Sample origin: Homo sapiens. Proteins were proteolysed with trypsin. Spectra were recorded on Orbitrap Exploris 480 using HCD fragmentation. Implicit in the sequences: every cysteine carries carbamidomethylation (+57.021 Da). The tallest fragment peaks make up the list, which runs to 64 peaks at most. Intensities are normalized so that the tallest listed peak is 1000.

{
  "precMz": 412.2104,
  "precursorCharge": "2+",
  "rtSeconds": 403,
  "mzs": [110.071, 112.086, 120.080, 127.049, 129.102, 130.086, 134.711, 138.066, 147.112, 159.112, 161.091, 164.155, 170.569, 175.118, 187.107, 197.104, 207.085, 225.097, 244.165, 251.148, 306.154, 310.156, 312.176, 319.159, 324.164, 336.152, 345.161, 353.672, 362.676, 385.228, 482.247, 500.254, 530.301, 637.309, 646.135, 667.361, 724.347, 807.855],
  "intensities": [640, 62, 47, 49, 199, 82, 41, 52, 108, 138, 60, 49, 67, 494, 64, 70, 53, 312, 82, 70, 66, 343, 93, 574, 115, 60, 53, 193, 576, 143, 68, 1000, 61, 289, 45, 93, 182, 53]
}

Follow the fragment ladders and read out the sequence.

Neutral precursor mass: 822.406 Da, from m/z 412.2104 at charge 2+.

y series read C-terminus first; origin at water plus a proton (19.018):
y1 175.118: +156.100 = R
y2 312.176: +137.058 = H
y4 500.254: +188.078 = a gap, perhaps G + M, or S + T
y5 637.309: +137.055 = H
y6 724.347: +87.038 = S
Going from the last y ion to the whole peptide (MH+): 99.07 = V

With a proton (1.007) as the starting point, the b ladder from the N-terminus reads:
b2 187.107: +186.100 = a gap, perhaps S + V
b3 324.164: +137.057 = H

Sequence with mass gaps: VSH(188.078 Da)HR.

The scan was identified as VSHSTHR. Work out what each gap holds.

Gap 188.078 -> ST (188.080)
Its calculated mass is 822.410 Da, and the precursor gives 822.406.

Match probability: 98%
Marked peaks: y1 +R = 175.118 | y2 +H = 312.176 | y4 +ST = 500.254 | y5 +H = 637.309 | y5^2+ = 319.159 | y6 +S = 724.347 | y6^2+ = 362.676 | b2 +VS = 187.107 | b3 +H = 324.164 | y4-18 = 482.247 | y5-18^2+ = 310.156 | y6-18^2+ = 353.672 | b3-18 = 306.154 | a2 = 159.112 | internal SH-28 = 197.104 | internal SH-18 = 207.085 | internal SH = 225.097 | H immonium = 110.071 | R-17 immonium = 112.086